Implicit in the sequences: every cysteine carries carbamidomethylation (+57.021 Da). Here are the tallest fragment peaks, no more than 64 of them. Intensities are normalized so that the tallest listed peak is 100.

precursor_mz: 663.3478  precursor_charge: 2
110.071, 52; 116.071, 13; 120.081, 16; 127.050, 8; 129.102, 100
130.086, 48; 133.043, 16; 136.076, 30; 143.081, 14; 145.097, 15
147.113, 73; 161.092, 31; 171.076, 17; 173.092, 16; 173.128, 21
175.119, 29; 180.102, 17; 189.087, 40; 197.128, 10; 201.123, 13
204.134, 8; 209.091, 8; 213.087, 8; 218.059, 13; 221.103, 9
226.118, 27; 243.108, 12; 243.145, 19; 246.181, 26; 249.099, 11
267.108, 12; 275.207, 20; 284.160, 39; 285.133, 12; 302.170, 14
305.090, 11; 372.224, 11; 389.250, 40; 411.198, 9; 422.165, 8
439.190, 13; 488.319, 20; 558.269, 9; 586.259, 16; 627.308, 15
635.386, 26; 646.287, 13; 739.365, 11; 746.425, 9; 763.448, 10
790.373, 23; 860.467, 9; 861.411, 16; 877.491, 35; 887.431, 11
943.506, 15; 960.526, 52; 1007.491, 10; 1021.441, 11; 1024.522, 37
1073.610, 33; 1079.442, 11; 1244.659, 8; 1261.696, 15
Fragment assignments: y1 147.11; y2 275.21; y3 389.25; y4 488.32; y5 635.39; y6 763.45; y7 877.49; y8 1024.52; b2 189.09; b3 302.17; y1-H2O 129.10; y1-NH3 130.09; y3-NH3 372.22; y6-NH3 746.43; y7-NH3 860.47; y8-CH4SO 960.53; y8-NH3 1007.49; y9-CH4SO 1073.61; b2-H2O 171.08; b3-H2O 284.16; b6-CH4SO 627.31; a2 161.09; immonium F 120.08
Candidate: TSLM[Oxidation]NQFVNKK 99%
Modified residues: oxidation on M4; Molecular formula: C57H96N16O18S; Calculated monoisotopic mass: 1324.6809 Da; Precursor mass error: +0.1 ppm; Intensity explained: 53%; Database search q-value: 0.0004; Measured neutral mass: 1324.681 Da; Order not shown by the fragments: T1-S2

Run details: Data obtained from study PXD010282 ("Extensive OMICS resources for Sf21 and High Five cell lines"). The study's record names Spodoptera frugiperda and Trichoplusia ni. The sample: strain: Sf21; material: cells; extract: tryptic peptides, high pH reversed-phase prefractionated; method: MaxQuant Andromeda peak list, HCD FTMS. enzyme=trypsin. The software merged each recognised isotope cluster into one peak at charge 1.